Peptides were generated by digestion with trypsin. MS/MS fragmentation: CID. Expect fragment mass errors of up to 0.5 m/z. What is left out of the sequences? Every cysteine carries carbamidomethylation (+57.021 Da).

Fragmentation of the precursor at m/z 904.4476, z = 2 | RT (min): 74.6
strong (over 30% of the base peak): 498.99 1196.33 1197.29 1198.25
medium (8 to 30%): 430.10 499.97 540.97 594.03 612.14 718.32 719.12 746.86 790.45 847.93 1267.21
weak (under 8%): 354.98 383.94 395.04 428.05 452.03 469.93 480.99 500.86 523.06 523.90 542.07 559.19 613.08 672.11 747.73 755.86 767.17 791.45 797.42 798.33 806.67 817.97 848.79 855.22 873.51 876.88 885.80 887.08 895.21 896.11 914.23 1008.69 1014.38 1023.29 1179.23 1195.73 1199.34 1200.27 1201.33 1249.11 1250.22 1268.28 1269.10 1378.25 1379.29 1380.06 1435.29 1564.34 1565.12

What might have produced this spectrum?
[Acetyl]-ADSGPAAPNAELLEWPK 99%

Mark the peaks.
354.98 -> b4-18 | 430.10 -> y3 | 452.03 -> b5-18 | 469.93 -> b5 | 523.06 -> b6-18 | 540.97 -> b6 | 559.19 -> y4 | 594.03 -> b7-18 | 612.14 -> b7 | 613.08 -> b7 isotope | 672.11 -> y5 | 718.32 -> y13^2+ | 746.86 -> y14^2+ | 767.17 -> y6-18 | 790.45 -> y15^2+ | 847.93 -> y16^2+ | 895.21 -> parent-18^2+ | 914.23 -> y7 | 1023.29 -> b11 | 1196.33 -> y10 | 1197.29 -> y10 isotope | 1267.21 -> y11 | 1268.28 -> y11 isotope | 1378.25 -> b14 | 1564.34 -> b15

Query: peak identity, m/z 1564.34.
Peak m/z 1564.34 -> b15: the first 15 residues (ADSGPAAPNAELLEW), charge 1+.